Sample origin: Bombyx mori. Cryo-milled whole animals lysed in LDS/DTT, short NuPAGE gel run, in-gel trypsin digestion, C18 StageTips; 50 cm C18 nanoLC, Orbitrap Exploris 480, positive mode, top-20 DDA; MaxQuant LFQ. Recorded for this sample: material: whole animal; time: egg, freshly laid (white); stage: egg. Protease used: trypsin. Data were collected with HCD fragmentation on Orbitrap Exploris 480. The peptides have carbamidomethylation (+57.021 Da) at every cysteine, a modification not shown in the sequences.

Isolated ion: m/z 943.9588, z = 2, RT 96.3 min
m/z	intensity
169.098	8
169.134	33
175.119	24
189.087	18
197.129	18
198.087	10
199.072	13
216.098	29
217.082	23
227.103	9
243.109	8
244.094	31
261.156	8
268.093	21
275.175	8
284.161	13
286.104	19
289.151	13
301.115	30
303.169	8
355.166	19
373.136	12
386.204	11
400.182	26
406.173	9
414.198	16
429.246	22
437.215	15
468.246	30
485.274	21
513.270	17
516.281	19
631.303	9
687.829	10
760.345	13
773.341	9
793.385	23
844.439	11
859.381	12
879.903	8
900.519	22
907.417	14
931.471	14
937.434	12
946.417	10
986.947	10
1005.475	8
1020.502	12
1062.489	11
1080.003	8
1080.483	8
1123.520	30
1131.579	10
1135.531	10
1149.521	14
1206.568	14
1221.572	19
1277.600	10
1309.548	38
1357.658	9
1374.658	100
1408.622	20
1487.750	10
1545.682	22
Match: VGDQLPAADLFEDSPANK (firm)
Modifications: none; Elemental formula: C82H127N21O30; Calculated monoisotopic mass: 1885.9058 Da; Cleavages seen: 12 of 17; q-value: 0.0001; Protein's organism: Bombyx mori; Neutral mass: 1885.903 Da
Annotated peaks: y2 at 261.156 | int. GDQ at 301.115 | b4 at 400.182 | int. GDQL at 414.198 | y4 at 429.246 | int. PAADL at 468.246 | a5 at 485.274 | b5 at 513.270 | y5 at 516.281 | y6 at 631.303 | y13++ at 687.829 | y7 at 760.345 | y8 at 907.417 | y9 at 1020.502 | y10 at 1135.531 | y11 at 1206.568 | y12 at 1277.600 | y13 at 1374.658 | y14 at 1487.750
Further peaks fit a co-eluting peptide: DTSSPVSSVVDNVHVCSGPDAGLDFDR, charge 3, m/z 944.77; its peaks: y1 at 175.119 | b2 at 217.082 | y3 at 437.215 | y7 at 793.385 | y10 at 1062.489 | y11 at 1149.521 | y12 at 1309.548 | y13 at 1408.622 | y14 at 1545.682